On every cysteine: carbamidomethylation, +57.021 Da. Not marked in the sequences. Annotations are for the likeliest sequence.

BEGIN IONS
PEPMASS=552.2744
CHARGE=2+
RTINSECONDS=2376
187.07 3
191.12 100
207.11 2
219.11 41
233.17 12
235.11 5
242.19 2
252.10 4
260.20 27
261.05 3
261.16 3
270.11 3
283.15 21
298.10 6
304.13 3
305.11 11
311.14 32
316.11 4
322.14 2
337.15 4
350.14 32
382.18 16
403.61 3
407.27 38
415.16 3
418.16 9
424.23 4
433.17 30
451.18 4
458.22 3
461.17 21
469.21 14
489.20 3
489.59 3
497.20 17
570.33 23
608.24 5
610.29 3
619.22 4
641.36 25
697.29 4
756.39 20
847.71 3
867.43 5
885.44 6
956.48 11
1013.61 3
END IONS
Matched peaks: 260.20 [y2+]; 407.27 [y3+]; 570.33 [y4+]; 641.36 [y5+]; 756.39 [y6+]; 885.44 [y7+]; 956.48 [y8+]; 219.11 [b2+]; 697.29 [b6+]; 242.19 [y2-H2O+]; 867.43 [y7-H2O+]; 191.12 [a2+]; 187.07 [internal-N[Deamidated]A]; 207.11 [internal-AY-CO]; 233.17 [internal-FI-CO]; 235.11 [internal-AY]; 261.16 [internal-FI]; 283.15 [internal-YF-CO]; 298.10 [internal-AEN[Deamidated]-H2O]; 311.14 [internal-YF]; 316.11 [internal-AEN[Deamidated]]; 350.14 [internal-N[Deamidated]AY]; 382.18 [internal-AYF]; 424.23 [internal-YFI]; 497.20 [internal-N[Deamidated]AYF]
Assignment: FAEN[Deamidated]AYFIK, probability 99%
Chemical formula: C54H74N10O15; Monoisotopic mass: 1102.5335 Da; Matched intensity: 76%; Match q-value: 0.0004; Neutral mass: 1102.534 Da

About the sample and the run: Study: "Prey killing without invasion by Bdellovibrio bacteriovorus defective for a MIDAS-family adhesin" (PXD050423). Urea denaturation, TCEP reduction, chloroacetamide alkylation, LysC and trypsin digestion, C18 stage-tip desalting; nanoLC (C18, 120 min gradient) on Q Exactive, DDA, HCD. Sample details: organism: Escherichia coli prey with Bdellovibrio bacteriovorus predator; strain: B. bacteriovorus HD100 Δbd0875 on E. coli S17-1; material: empty bdelloplasts enriched by Percoll gradient; genotype: predator deletion of bd0875 (MIDAS adhesin). Digest: trypsin. Acquisition details: instrument Q Exactive, fragmentation HCD.